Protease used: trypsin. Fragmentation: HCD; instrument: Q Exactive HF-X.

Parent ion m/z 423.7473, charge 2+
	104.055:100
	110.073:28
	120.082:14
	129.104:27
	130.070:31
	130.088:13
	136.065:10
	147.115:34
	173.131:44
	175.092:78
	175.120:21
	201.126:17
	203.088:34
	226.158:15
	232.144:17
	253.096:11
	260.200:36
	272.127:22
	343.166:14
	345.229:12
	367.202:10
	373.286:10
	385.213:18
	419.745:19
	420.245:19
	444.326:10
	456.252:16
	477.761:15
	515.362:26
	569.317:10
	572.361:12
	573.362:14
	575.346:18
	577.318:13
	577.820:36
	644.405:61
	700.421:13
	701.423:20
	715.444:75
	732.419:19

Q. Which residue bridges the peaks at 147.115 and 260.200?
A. The step is 113.085; leucine or isoleucine (L/I) has residue mass 113.084 and matches it.

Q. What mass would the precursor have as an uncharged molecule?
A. The calculation (m/z − 1.00728) × 2 returns 845.480 Da.

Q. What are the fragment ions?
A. 147.115 y1 +K | 260.200 y2 +L | 373.286 y3 +L | 444.326 y4 +A | 515.362 y5 +A | 644.405 y6 +E | 715.444 y7 +A | 203.088 b2 +MA | 129.104 y1-H2O | 130.088 y1-NH3 | 175.092 a2 | 272.127 int(AEA) | 343.166 int(AEAA) | 385.213 int(EAAL) | 104.055 Imm-M

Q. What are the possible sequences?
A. MAEAALLK
Confidence: firm
Other candidates: none